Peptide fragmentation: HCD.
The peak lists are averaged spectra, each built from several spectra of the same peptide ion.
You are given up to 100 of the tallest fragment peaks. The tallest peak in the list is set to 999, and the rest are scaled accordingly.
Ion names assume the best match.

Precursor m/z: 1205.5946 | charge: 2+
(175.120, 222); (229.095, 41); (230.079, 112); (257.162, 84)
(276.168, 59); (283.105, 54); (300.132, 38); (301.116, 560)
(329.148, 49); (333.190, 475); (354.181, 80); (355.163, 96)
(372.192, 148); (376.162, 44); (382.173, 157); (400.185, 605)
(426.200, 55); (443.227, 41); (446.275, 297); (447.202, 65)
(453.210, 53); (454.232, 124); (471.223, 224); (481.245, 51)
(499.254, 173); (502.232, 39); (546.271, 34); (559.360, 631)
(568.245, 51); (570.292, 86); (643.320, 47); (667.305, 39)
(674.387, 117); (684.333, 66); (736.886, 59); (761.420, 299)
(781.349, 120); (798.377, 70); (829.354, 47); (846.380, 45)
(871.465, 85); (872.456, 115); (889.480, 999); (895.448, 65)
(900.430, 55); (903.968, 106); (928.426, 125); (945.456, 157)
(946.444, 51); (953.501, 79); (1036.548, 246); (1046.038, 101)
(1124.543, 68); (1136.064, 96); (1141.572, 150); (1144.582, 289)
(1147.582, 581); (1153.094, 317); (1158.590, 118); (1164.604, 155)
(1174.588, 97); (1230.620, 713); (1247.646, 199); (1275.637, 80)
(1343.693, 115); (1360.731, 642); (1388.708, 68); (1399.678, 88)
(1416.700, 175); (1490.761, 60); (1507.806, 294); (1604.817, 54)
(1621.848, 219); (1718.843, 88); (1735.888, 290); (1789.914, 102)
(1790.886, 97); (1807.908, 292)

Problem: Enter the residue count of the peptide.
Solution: The peptide is 22 residues long.

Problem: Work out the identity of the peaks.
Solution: 175.120 is y1 +R | 276.168 is y2 +T | 333.190 is y3 +G | 446.275 is y4 +L | 559.360 is y5 +I | 674.387 is y6 +D | 761.420 is y7 +S | 889.480 is y8 +Q | 1036.548 is y9 +F | 1164.604 is y10 +Q | 329.148 is b4 | 400.185 is b5 +A | 499.254 is b6 +V | 570.292 is b7 +A | 684.333 is b8 +N | 798.377 is b9 +N | 945.456 is b10 +F | 871.465 is y8-H2O | 872.456 is y8-NH3 | 1147.582 is y10-NH3 | 382.173 is b5-H2O | 481.245 is b6-H2O | 667.305 is b8-NH3 | 781.349 is b9-NH3 | 928.426 is b10-NH3 | 372.192 is a5 | 229.095 is int. NN | 230.079 is int. DGG | 300.132 is int. ANN | 301.116 is int. DGGA | 376.162 is int. NNF | 447.202 is int. ANNF | 946.444 is b10 M+1

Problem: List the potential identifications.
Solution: VDGGAVANNFLM[Carbamidomethyl]QFQSDILGTR
Est. probability: 0.99

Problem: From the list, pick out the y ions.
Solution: y1, y2, y3, y4, y5, y6, y7, y8, y9 and y10.

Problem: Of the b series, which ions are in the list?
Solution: b4, b5, b6, b7, b8, b9 and b10.

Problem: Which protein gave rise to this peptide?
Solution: Glycerol kinase (glpK, P0A6F3), residues 409 to 430.

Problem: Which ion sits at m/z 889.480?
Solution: Peak m/z 889.480 -> y8: the last 8 residues (QSDILGTR), charge 1+.